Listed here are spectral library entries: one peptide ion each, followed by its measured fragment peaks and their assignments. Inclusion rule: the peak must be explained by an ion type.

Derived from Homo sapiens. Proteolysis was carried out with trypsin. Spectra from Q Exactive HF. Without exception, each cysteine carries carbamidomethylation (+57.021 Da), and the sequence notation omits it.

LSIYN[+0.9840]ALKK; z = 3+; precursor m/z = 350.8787
129.102=328 [y1-H2O]
130.087=65 [y1-NH3]
136.076=330 [imm(Y)]
147.113=107 [y1]
173.129=1000 [a2]
183.114=22 [b2-H2O]
201.124=138 [b2]
230.168=24 [y4++]
242.187=62 [internal LK]
251.102=27 [internal YN[+0.9840]-CO]
257.198=24 [y2-H2O]
275.208=155 [y2]
279.097=116 [internal YN[+0.9840]]
388.292=42 [y3]
459.332=103 [y4]
463.221=25 [internal IYN[+0.9840]A]
574.358=164 [y5]
737.420=466 [y6]
Certainty: 0.99